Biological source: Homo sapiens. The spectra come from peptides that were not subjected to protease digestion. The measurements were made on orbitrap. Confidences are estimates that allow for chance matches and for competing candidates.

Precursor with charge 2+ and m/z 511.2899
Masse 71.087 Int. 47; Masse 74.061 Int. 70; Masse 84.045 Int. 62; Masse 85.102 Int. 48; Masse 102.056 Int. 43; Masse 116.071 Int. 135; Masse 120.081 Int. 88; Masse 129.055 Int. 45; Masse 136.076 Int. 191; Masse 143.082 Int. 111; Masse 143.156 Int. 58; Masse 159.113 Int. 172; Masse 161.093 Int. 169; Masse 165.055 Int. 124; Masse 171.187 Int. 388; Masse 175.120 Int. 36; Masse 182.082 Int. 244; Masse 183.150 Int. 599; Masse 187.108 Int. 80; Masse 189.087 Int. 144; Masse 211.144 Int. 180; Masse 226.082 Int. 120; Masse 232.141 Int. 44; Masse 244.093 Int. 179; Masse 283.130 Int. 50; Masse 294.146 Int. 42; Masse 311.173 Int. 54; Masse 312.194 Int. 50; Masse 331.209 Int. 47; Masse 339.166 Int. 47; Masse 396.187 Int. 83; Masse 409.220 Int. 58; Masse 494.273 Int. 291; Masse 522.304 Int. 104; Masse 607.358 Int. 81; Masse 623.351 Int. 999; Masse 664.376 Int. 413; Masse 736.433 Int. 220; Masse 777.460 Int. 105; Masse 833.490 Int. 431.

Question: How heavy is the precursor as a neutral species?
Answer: Computed: 1020.565 Da. Method: (m/z − 1.00728) × 2.

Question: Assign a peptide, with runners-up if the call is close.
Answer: STPITIARY
Estimated confidence: very strong, 99%
Other candidates: none

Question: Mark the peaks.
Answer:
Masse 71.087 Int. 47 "?"; Masse 74.061 Int. 70 "immonium T"; Masse 84.045 Int. 62 "?"; Masse 85.102 Int. 48 "?"; Masse 102.056 Int. 43 "?"; Masse 116.071 Int. 135 "?"; Masse 120.081 Int. 88 "?"; Masse 129.055 Int. 45 "?"; Masse 136.076 Int. 191 "immonium Y"; Masse 143.082 Int. 111 "?"; Masse 143.156 Int. 58 "?"; Masse 159.113 Int. 172 "?"; Masse 161.093 Int. 169 "a2"; Masse 165.055 Int. 124 "?"; Masse 171.187 Int. 388 "?"; Masse 175.120 Int. 36 "?"; Masse 182.082 Int. 244 "y1"; Masse 183.150 Int. 599 "?"; Masse 187.108 Int. 80 "?"; Masse 189.087 Int. 144 "b2"; Masse 211.144 Int. 180 "?"; Masse 226.082 Int. 120 "?"; Masse 232.141 Int. 44 "?"; Masse 244.093 Int. 179 "?"; Masse 283.130 Int. 50 "?"; Masse 294.146 Int. 42 "?"; Masse 311.173 Int. 54 "?"; Masse 312.194 Int. 50 "int. TPI"; Masse 331.209 Int. 47 "?"; Masse 339.166 Int. 47 "?"; Masse 396.187 Int. 83 "?"; Masse 409.220 Int. 58 "y3"; Masse 494.273 Int. 291 "?"; Masse 522.304 Int. 104 "y4"; Masse 607.358 Int. 81 "?"; Masse 623.351 Int. 999 "y5"; Masse 664.376 Int. 413 "?"; Masse 736.433 Int. 220 "y6"; Masse 777.460 Int. 105 "?"; Masse 833.490 Int. 431 "y7".

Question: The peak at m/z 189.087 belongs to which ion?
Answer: m/z: 189.087 | Ion: b2 | Description: the first 2 residues (ST), charge 1+